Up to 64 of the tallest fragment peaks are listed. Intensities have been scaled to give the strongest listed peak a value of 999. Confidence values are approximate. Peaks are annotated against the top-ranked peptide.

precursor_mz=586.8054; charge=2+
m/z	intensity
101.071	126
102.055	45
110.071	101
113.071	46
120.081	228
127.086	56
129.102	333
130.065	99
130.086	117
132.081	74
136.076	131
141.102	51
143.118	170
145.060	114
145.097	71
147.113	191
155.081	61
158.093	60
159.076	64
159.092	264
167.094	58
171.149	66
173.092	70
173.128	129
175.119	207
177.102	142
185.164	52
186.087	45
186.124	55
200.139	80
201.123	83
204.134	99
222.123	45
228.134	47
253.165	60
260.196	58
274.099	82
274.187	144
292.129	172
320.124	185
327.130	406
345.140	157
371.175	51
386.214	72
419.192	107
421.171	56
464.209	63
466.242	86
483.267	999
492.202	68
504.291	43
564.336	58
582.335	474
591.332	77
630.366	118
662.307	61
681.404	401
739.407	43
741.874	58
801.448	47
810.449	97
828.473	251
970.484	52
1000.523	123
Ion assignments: 120.081 is F immonium | 145.097 is a2 | 155.081 is b2-H2O | 158.093 is y1-NH3 | 173.092 is b2 | 175.119 is y1 | 292.129 is int(D[+57.0215]F-CO) | 320.124 is int(D[+57.0215]F) | 327.130 is b3-H2O | 345.140 is b3 | 386.214 is y4 | 419.192 is int(D[+57.0215]FV) | 421.171 is int(TD[+57.0215]F) | 466.242 is y5-NH3 | 483.267 is y5 | 582.335 is y6 | 681.404 is y7 | 828.473 is y8 | 1000.523 is y9
Proposed peptide: ATD[+57.0215]FVVPGPGR
Match confidence: 0.90
PTMs: carbamidomethylation on D3 | Calculated mass: 1171.5986 Da | Error: -2.0 ppm | Bond coverage: 7 of 10 | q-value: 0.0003 | Protein: isocitrate dehydrogenase (NADP(+)) (IDH1, A0A9L0TM63) | Location: 368-378 | Organism: Equus caballus

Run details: Sample species: Equus caballus. Recorded for this sample: material: embryo (conceptus). Digestion was done with trypsin. The peptide ions were fragmented by HCD; the mass spectrometer was Q Exactive HF.